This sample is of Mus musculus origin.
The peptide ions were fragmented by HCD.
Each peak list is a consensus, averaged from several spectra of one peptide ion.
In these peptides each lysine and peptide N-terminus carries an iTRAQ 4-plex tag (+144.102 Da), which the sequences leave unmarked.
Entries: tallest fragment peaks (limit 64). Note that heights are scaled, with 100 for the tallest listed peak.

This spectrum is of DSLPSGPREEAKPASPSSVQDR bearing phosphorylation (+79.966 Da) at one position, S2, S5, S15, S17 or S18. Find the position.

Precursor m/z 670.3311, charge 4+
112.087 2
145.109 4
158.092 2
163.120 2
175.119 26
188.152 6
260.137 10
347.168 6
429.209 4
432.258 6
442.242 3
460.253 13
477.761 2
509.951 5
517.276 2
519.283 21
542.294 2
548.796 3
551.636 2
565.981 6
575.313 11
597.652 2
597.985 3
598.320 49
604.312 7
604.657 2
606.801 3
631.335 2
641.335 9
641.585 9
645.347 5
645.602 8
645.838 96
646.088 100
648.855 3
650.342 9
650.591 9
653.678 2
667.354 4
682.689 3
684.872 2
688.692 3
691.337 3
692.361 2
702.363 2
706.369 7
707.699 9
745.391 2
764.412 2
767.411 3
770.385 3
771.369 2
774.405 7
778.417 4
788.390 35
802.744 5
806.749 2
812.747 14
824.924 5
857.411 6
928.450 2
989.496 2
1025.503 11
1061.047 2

The modification must be on S15, not on S17, to fit y6 at 691.337 and y7 at 788.390. ion(s): y6 at 691.337 and y7 at 788.390 | fits: S15 | does not fit: S18. Agreement with b12+++ at 519.283, b14+++ at 575.313 and b12++ at 778.417 is found for S15 but not for S5. Site = S15; peptide = DSLPSGPREEAKPAS[Phospho]PSSVQDR.

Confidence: very high
What each peak is:
immonium R-NH3	112.087
intact tag	145.109
y1-NH3	158.092
y1	175.119
b1	260.137
b2	347.168
y8-H3PO4++	429.209
a3	432.258
b3-H2O	442.242
b3	460.253
b8++	477.761
y4	517.276
b12+++	519.283
b13+++	551.636
b14+++	575.313
y5	604.312
b10++	606.801
p-H3PO4++++	645.838
p-H3PO4++++ 13C	646.088
y12-H3PO4++	684.872
y6	691.337
y7-H2O	770.385
y7-NH3	771.369
b12++	778.417
y7	788.390
y8-H3PO4	857.411
y9-H3PO4	928.450
y10-H3PO4	1025.503
y19-H3PO4++	1061.047